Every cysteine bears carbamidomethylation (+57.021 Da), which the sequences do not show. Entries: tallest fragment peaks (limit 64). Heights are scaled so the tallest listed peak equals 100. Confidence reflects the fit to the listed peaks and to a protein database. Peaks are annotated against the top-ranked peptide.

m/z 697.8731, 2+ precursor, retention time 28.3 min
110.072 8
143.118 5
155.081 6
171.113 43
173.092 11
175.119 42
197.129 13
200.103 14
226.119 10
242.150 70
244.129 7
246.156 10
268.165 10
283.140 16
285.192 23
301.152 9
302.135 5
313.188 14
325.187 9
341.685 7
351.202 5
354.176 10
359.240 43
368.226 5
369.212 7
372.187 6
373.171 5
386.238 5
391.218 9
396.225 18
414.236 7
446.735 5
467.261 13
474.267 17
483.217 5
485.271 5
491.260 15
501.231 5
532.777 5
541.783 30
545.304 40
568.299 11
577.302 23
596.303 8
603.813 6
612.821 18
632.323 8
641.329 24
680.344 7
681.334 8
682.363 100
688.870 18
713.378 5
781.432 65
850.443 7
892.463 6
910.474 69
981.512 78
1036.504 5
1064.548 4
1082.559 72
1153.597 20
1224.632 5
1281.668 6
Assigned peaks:
* 175.119 = y1
* 246.156 = y2
* 359.240 = y3
* 474.267 = y4
* 545.304 = y5
* 682.363 = y6
* 781.432 = y7
* 391.218 = y7^2
* 910.474 = y8
* 981.512 = y9
* 491.260 = y9^2
* 1082.559 = y10
* 541.783 = y10^2
* 1153.597 = y11
* 577.302 = y11^2
* 1224.632 = y12
* 612.821 = y12^2
* 641.329 = y13^2
* 171.113 = b2
* 242.150 = b3
* 313.188 = b4
* 414.236 = b5
* 485.271 = b6
* 713.378 = b8
* 850.443 = b9
* 1036.504 = b11
* 892.463 = y8-H2O
* 446.735 = y8-H2O^2
* 1064.548 = y10-H2O
* 532.777 = y10-H2O^2
* 568.299 = y11-H2O^2
* 603.813 = y12-H2O^2
* 632.323 = y13-H2O^2
* 396.225 = b5-H2O
* 467.261 = b6-H2O
* 596.303 = b7-H2O
* 143.118 = a2
* 285.192 = a4
* 386.238 = a5
* 688.870 = prec-H2O^2
* 155.081 = internal AT-H2O
* 173.092 = internal AT
* 200.103 = internal GAA
* 226.119 = internal AAT-H2O
* 244.129 = internal AAT
* 301.152 = internal GAAT
* 302.135 = internal TAE
* 373.171 = internal ATAE
* 110.072 = immonium H
Best match: LGAATAEVHADLAR
Probability correct: 99%
PTMs: none | Calculated mass: 1393.7314 Da | Matched intensity: 90% | Bonds covered: 13 of 13 | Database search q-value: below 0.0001 | Source protein: Maltokinase (FRAAL5901, Q0RDE3) | Residues: 239-252 | Stretches of unproven order: none

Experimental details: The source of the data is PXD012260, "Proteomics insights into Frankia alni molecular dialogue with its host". The biological source of the sample is Frankia alni ACN14a. Sample conditions: strain: ACN14a. Enzymatic digestion was performed using trypsin. Data were collected on Q Exactive.